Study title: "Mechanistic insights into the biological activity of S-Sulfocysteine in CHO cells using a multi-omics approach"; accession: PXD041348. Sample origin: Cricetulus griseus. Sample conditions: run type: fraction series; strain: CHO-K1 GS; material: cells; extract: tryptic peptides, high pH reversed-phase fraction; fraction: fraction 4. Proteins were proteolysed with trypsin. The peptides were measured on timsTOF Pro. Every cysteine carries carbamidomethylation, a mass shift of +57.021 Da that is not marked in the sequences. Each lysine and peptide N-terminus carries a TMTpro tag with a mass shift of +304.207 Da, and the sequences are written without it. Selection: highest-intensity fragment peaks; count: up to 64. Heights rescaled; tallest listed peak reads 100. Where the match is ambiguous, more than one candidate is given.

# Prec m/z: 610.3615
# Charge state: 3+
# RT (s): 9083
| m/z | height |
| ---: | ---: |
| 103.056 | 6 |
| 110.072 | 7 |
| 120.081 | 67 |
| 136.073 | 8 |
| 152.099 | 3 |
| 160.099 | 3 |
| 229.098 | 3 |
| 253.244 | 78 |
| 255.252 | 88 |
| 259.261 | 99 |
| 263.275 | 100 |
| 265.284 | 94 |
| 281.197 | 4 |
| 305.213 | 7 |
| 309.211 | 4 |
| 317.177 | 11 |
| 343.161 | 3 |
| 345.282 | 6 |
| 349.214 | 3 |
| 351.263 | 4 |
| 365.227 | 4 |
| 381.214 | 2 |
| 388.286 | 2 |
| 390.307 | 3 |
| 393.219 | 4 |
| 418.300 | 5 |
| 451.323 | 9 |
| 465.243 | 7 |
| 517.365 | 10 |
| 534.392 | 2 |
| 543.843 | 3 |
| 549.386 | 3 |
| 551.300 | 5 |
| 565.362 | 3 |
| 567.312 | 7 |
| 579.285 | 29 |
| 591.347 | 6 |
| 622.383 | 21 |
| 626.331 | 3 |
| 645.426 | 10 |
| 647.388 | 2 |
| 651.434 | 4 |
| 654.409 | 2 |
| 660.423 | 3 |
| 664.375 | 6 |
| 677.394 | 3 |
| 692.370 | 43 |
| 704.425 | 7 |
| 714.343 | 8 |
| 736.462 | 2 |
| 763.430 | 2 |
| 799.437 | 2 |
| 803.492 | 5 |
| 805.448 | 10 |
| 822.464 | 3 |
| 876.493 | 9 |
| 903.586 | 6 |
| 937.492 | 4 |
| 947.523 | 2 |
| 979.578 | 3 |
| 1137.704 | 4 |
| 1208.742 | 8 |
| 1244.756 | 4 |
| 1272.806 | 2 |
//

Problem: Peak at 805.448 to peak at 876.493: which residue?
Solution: Gap: 71.045 | Match: alanine (A) | Residue mass: 71.037

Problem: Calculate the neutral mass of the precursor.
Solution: It is 1828.063 Da, since (m/z − 1.00728) × 3 gives that value.

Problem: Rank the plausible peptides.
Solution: CNIIAAFIGNK (very strong, 99%)

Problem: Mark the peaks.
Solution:
120.081 immonium F
305.213 cleaved tag
451.323 y1+
465.243 b1+
551.300 a2+
565.362 y2+
579.285 b2+
622.383 y3+
664.375 a3+
692.370 b3+
805.448 b4+
876.493 b5+
947.523 b6+
1137.704 y8+

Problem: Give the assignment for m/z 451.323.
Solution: mz=451.323; ion=y1+; description=the last residue (K), charge 1+

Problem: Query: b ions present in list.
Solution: b1, b2, b3, b4, b5 and b6.

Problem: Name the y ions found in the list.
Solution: y1, y2, y3 and y8.

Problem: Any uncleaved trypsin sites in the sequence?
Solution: No.